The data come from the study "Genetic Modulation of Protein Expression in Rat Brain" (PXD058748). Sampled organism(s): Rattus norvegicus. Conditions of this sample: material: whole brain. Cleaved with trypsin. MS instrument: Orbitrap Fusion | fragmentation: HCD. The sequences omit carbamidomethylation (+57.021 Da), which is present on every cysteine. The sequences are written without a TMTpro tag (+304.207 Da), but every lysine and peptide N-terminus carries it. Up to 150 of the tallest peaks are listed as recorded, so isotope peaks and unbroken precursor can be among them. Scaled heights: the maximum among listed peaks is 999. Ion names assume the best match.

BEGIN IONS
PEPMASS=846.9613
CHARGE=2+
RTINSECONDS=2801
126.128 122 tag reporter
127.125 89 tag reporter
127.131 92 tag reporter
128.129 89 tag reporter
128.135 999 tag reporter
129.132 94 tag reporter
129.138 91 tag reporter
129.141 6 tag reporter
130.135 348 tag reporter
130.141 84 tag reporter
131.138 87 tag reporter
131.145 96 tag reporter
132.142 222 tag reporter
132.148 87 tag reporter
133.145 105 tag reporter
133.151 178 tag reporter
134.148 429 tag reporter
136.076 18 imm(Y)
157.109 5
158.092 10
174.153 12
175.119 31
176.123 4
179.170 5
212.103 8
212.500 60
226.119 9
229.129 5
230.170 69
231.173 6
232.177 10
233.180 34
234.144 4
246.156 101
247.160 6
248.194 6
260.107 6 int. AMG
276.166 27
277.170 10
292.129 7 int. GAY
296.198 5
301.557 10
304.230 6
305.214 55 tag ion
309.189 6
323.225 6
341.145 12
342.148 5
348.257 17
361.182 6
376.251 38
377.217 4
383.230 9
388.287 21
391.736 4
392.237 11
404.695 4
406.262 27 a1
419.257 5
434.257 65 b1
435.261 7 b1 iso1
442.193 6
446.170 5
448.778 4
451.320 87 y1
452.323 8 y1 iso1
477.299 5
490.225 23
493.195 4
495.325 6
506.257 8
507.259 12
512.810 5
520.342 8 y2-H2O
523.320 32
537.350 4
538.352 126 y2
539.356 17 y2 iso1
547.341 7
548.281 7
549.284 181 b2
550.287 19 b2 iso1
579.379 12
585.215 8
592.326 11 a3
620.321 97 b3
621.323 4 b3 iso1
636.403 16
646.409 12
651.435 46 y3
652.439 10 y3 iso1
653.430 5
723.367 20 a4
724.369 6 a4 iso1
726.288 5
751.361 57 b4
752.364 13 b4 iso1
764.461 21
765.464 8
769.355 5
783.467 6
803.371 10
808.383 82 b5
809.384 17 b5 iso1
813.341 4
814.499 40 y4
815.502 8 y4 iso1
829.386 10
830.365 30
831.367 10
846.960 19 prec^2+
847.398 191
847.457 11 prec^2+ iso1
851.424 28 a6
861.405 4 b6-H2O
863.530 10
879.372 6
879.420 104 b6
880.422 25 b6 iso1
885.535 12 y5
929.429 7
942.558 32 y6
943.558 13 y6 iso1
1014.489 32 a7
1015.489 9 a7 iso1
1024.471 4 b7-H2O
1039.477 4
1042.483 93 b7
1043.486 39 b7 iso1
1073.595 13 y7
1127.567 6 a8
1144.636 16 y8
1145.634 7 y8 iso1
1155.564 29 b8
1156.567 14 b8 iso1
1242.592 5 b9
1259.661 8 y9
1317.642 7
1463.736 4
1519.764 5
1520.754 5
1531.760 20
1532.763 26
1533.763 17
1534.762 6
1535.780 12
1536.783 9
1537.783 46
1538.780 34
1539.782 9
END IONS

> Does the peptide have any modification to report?
Nope.

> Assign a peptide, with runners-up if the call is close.
1. EDAMGAYISK (0.99)

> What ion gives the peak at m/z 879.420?
Assignment for m/z 879.420: b6, i.e. the first 6 residues (EDAMGA), charge 1+.